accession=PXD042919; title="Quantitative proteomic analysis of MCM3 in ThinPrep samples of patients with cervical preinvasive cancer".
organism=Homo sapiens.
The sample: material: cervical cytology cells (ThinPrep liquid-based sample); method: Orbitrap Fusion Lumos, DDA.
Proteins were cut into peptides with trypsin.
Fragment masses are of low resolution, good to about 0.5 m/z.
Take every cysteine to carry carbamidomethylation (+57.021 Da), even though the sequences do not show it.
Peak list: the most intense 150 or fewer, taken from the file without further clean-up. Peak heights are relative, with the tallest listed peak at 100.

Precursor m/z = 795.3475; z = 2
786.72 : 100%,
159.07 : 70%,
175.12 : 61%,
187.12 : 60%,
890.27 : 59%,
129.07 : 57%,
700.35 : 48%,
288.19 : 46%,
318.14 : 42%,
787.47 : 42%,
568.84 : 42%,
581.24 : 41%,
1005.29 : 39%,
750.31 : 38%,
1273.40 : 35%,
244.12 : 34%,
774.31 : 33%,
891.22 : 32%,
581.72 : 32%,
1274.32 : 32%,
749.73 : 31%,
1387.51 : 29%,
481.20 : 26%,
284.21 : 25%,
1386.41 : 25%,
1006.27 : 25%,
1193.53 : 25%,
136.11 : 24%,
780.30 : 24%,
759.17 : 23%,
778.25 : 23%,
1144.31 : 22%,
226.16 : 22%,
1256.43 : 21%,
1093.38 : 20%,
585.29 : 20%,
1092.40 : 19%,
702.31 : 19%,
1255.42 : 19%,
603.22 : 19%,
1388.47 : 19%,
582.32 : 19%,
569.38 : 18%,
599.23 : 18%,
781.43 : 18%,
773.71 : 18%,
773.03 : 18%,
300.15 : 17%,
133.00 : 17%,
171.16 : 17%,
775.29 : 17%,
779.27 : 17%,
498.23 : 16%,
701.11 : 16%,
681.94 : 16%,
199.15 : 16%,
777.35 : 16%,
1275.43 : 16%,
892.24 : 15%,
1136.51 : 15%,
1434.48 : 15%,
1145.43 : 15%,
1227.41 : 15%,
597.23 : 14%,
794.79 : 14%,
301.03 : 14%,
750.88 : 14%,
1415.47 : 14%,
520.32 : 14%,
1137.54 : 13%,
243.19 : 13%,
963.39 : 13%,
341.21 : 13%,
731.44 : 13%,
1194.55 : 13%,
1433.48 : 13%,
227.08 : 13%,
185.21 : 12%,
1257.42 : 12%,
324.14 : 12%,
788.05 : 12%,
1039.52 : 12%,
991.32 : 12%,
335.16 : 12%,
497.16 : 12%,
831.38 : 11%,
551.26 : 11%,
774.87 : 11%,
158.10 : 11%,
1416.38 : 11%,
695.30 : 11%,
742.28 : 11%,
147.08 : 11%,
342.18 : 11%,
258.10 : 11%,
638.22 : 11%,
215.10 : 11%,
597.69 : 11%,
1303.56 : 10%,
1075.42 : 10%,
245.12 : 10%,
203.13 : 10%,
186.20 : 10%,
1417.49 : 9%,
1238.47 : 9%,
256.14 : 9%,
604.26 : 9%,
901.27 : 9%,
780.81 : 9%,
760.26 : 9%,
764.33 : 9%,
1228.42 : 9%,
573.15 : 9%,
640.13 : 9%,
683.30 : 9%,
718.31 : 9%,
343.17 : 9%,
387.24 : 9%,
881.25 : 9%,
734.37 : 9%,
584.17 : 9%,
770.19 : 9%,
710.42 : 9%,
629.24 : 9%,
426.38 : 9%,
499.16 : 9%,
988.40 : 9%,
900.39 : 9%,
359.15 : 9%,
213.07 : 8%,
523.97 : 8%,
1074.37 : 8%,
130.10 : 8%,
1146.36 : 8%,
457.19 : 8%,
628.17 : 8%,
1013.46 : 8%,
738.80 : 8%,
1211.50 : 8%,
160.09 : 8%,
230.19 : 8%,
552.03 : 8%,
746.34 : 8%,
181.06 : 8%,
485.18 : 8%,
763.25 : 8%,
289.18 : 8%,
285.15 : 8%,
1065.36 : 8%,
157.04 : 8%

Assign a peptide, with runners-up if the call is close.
{"SVIERDMCTYCR": 0.99}

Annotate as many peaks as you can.
175.12 is y1; 335.16 is y2; 498.23 is y3; 599.23 is y4; 759.17 is y5; 890.27 is y6; 1005.29 is y7; 581.72 is y8^2+; 702.31 is y10^2+; 187.12 is b2; 300.15 is b3; 585.29 is b5; 700.35 is b6; 831.38 is b7; 1092.40 is b9; 1415.47 is b11; 157.04 is y1-H2O; 158.10 is y1-NH3; 318.14 is y2-NH3; 481.20 is y3-NH3; 742.28 is y5-NH3; 683.30 is b6-NH3; 1075.42 is b9-NH3; 1238.47 is b10-NH3; 159.07 is a2; 786.72 is prec-H2O^2+; 136.11 is immonium Y; 760.26 is y5 M+1; 891.22 is y6 M+1; 1006.27 is y7 M+1; 1416.38 is b11 M+1

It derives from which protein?
Sciellin (SCEL, O95171), residues 614 to 625.

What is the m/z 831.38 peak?
The ion b7 gives the peak at m/z 831.38; it corresponds to the first 7 residues (SVIERDM), charge 1+.